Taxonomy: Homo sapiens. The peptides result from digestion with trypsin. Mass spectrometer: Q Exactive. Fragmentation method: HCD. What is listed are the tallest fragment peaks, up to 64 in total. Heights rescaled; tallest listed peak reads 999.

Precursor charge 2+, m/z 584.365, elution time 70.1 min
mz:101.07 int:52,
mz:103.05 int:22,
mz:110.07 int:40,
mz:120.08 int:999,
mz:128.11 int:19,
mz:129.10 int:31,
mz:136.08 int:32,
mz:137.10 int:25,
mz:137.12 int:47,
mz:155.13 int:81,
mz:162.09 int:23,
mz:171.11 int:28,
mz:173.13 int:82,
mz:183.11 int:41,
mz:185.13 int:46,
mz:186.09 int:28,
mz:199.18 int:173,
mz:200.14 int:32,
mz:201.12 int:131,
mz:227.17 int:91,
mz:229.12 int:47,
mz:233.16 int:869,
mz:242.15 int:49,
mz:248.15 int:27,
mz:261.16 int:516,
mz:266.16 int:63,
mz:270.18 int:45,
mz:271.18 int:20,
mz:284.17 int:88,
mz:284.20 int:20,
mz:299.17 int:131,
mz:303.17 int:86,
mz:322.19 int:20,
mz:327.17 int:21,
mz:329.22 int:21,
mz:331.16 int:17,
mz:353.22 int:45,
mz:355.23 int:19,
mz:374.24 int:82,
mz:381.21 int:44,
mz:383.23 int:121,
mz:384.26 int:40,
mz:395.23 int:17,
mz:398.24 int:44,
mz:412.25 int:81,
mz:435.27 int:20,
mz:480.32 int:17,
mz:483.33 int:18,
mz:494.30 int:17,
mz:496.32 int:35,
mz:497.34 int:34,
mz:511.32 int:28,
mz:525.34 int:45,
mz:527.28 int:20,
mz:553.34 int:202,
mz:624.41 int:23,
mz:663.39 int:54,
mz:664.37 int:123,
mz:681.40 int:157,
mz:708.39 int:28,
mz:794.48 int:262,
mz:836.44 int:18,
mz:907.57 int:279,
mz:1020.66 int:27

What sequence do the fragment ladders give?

From precursor m/z 584.365 and charge 2+, the neutral mass comes to 1166.715 Da.

y ladder, read from the C-terminal end, beginning with water plus a proton (19.018):
y1 155.13: +136.11 = K(+8.01)
y2 284.17: +129.04 = E
y3 383.23: +99.06 = V
y4 496.32: +113.09 = L/I
y5 553.34: +57.02 = G
y6 681.40: +128.06 = Q
y7 794.48: +113.08 = L/I
y8 907.57: +113.09 = L/I
y9 1020.66: +113.09 = L/I
The last y ion falls 147.06 short of MH+, which corresponds to F

Take a proton (1.007) as the start and read the b series from the N-terminus:
b2 261.16: +260.15 = possibly F + L/I
b3 374.24: +113.08 = L/I

The spectrum is assigned to FLLLQGLVEK[+8.0142], calculated mass 1166.715 Da. Caveat: nothing in these steps tells L from I.

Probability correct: 0.99
Assignments: y1 (155.13), y2 (284.17), y3 (383.23), y4 (496.32), y5 (553.34), y6 (681.40), y7 (794.48), y8 (907.57), y9 (1020.66), b2 (261.16), b3 (374.24), y1-H2O (137.12), y2-H2O (266.16), y6-H2O (663.39), y6-NH3 (664.37), a2 (233.16), internal GL (171.11), internal QG (186.09), internal LL-CO (199.18), internal VE-CO (201.12), internal LL (227.17), internal VE (229.12), internal LQ (242.15), internal GLV (270.18), internal LQG (299.17), internal LLQ (355.23), internal QGLV (398.24), internal LLQG (412.25), Imm-Q (101.07), Imm-F (120.08)